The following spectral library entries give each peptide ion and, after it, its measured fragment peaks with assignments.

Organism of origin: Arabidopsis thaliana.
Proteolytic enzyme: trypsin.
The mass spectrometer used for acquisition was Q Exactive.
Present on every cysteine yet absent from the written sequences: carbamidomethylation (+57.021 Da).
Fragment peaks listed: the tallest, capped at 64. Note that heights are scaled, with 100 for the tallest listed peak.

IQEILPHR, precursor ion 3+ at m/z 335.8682
120.082:24
126.092:6
129.067:6
129.103:71
130.087:9
131.119:10
136.077:58
141.103:3
143.119:7
147.045:3
147.114:16
157.110:9 y(1)-H2O
158.094:5 y(1)-NH3
166.062:7
175.120:65 y(1)
183.150:8
197.130:6
201.124:7
204.134:3
205.120:15 y(3)++
207.125:3
212.104:8
215.141:16
225.124:6 b(2)-NH3
230.115:6
233.644:4
235.121:17
240.100:8
240.135:9
242.152:13 b(2)
242.198:11
244.167:6
246.182:8
251.151:3
252.147:6
256.203:6
258.111:8
263.104:8
270.195:21
285.136:7
295.154:3 y(2)-NH3
303.212:3
312.180:21 y(2)
318.194:3
342.687:7
353.183:6 b(3)-H2O
354.167:6 b(3)-NH3
371.194:17 b(3)
387.272:7
390.556:18
392.207:9 y(3)-NH3
393.253:3
409.233:100 y(3)
422.909:6
437.751:11 y(7)-H2O++
508.284:12
516.804:20
522.318:24 y(4)
576.816:3
585.334:19
634.359:3
635.402:19 y(5)
763.408:6
764.439:5 y(6)
Conf.: confident

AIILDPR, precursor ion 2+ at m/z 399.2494
120.082:5
129.103:6
130.087:3
136.077:8
141.066:2
147.114:3
155.119:5
157.134:35 a(2)
158.093:2 y(1)-NH3
159.077:2
175.120:15 y(1)
183.150:7
185.130:13 b(2)
199.182:7 int II-CO
200.140:21
211.145:11
215.139:2
227.176:3 int II
228.135:2
230.151:2
239.116:2
248.162:7
254.163:2 y(2)-H2O
255.146:5 y(2)-NH3
272.173:100 y(2)
298.214:2 b(3)
324.231:4
340.143:2
342.204:2 int ILD
359.242:1
361.245:5
425.277:2
442.243:2
474.329:1
496.252:2
500.284:4 y(4)
511.327:2
545.324:2
571.384:11
589.348:3
609.338:3
613.369:10 y(5)
632.356:2
Conf.: probable

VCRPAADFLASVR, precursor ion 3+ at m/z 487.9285
120.082:100 Imm-F
127.051:7
129.103:53
130.066:6
130.087:18
136.077:40
141.103:6
143.118:9
147.114:25
157.134:6
158.093:7 y(1)-NH3
159.092:13
159.113:5
169.134:7
173.129:6
175.120:38 y(1)
185.166:63
187.108:7
187.145:13
197.129:6
201.124:11
213.161:35
215.140:6
217.135:7
226.119:5
231.171:6
233.166:8
240.135:21 int PAA
245.115:7
256.130:8
258.147:16 int ASV
260.198:9
261.975:13
304.162:31
308.160:24
317.220:12
361.221:20 y(3)
380.710:7
381.209:8
381.695:5
390.199:6
414.274:12
415.231:6 y(4)-NH3
416.207:8 b(3)
430.302:8
432.258:71 y(4)
518.257:10
545.345:29 y(5)
565.282:6
615.313:58 int PAADFL
619.290:6
644.391:7
645.410:9
655.338:5 b(6)
663.353:5
671.293:10
681.851:11 y(12)++
682.357:12 y(12)++ iso1
692.411:6 y(6)
760.409:6
761.417:10
762.383:54
770.365:71 b(7)
917.431:22 b(8)
Conf.: confident

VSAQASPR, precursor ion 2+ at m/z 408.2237
120.082:10
129.103:48
130.087:13
131.082:7 int SA-CO
136.077:26
147.113:31
159.078:9 int SA
159.114:34 a(2)
169.098:25 b(2)-H2O
173.131:8
175.119:28 y(1)
183.077:9
187.108:23 b(2)
200.104:11 int AQ
226.120:9
240.136:9 b(3)-H2O
244.168:43
255.146:28 y(2)-NH3
272.173:13 y(2)
288.203:9
344.196:8
358.175:15 int SAQA
359.205:31 y(3)
430.245:76 y(4)
541.273:15 y(5)-NH3
558.302:58 y(5)
629.341:90 y(6)
716.374:100 y(7)
Conf.: confident

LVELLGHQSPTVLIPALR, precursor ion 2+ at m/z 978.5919
120.082:50
129.103:40
130.087:15
136.077:32
147.113:15
171.093:10
175.120:60 y(1)
183.150:14
185.166:36 a(2)
186.125:17
199.108:9 int PT
199.181:25 int LL-CO
201.124:9 int TV
213.160:36 b(2)
214.120:10
226.120:37
227.176:18 int LL
244.094:18
261.161:15
276.168:34
342.204:55 b(3)
375.204:23
455.287:24 b(4)
456.296:100 y(4)
479.264:22
652.295:15
666.400:19 y(12)++
673.286:18
679.383:34
682.467:16 y(6)
694.915:13 y(13)++
723.330:27
726.437:24
734.454:17
756.429:21
761.412:24
762.443:21 b(7)
788.407:23
822.407:14
876.435:16
890.516:30 b(8)
901.499:27
902.489:16
970.083:25 p-NH3++
980.655:30
1000.559:21
1066.671:88 y(10)
1068.661:14
1071.595:24
1177.708:13 y(11)-NH3
1182.626:35
1194.729:58 y(11)
1207.570:16
1271.707:15
1331.776:25 y(12)
1368.669:22
1369.688:34
1388.806:71 y(13)
1390.803:15
1469.798:23
1482.764:19
1500.863:16 b(14)
1501.901:34 y(14)
1502.878:21
Conf.: confident